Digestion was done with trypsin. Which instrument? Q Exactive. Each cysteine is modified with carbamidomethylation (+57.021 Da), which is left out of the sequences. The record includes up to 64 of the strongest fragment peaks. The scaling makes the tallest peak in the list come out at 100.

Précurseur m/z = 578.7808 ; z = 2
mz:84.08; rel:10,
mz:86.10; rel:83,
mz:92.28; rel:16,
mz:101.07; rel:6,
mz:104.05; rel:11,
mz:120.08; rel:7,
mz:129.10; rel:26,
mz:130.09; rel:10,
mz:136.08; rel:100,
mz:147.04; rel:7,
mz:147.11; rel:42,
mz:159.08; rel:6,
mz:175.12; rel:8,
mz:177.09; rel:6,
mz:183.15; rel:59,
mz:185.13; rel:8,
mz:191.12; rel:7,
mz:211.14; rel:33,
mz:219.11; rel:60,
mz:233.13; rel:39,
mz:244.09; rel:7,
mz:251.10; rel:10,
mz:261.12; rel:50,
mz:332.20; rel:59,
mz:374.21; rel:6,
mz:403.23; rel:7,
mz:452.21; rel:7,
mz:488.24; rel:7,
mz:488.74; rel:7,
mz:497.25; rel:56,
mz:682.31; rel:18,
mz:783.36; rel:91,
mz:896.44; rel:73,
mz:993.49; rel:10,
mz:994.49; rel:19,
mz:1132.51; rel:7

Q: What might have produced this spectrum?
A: YPLTTESSMK
Probability: 99%

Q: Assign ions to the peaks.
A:
  136.08 imm. Y
  783.36 y(7)
  86.10 imm. L/I
  896.44 y(8)
  183.15 int(PL-CO)
  497.25 y(9)++
  261.12 b(2)
  147.11 y(1)
  233.13 a(2)
  211.14 int(PL)
  129.10 y(1)-H2O
  682.31 y(6)
  104.05 imm. M
  130.09 y(1)-NH3
  993.49 y(9)
  84.08 imm. K-NH3
  452.21 y(4)
  488.24 y(9)-H2O++
  488.74 y(9)-NH3++
  374.21 b(3)

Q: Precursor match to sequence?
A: The error is -1.0 ppm relative to the theoretical m/z of 578.7814.

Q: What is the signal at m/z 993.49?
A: The peak at m/z 993.49 is y(9): the last 9 residues (PLTTESSMK), charge 1+.